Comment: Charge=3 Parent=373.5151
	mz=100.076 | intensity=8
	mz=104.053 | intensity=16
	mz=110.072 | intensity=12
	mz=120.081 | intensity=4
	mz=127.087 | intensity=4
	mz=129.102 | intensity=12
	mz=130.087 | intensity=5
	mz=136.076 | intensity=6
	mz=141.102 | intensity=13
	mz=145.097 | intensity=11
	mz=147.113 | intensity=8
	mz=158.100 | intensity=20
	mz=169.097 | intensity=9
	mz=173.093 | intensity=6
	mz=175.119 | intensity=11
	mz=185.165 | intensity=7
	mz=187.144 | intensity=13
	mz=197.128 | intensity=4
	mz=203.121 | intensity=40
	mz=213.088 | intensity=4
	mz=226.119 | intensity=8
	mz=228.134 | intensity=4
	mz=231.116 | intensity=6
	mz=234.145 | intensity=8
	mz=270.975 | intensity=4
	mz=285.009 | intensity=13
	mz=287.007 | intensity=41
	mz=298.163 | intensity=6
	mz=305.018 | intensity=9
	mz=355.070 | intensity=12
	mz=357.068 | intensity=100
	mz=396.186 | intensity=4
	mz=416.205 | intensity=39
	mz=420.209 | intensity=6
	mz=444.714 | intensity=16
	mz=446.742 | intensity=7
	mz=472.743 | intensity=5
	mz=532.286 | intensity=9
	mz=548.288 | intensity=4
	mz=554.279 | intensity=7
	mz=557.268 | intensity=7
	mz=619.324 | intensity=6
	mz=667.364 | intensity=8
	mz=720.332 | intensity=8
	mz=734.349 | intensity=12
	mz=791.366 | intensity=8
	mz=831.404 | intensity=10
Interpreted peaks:
203.121 → a2
104.053 → immonium M
444.714 → y8(2+)
110.072 → immonium H
129.102 → y1-H2O
147.113 → y1
234.145 → y2
720.332 → y6
791.366 → y7
557.268 → y5
136.076 → immonium Y
173.093 → y3-H2O(2+)
231.116 → b2
420.209 → y4
130.087 → y1-NH3
396.186 → y7(2+)
Assignment: MVPAYHGESK (confidence 99%)
Formula: C49H75N13O15S
Theoretical neutral mass: 1117.5226 Da
Measured neutral mass: 1117.523 Da
Peptide ends: one end was not made by the enzyme
Residues whose order the peaks leave open: M1-V2, G7-E8

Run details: Proteins were proteolysed with trypsin. Instrument: Q Exactive.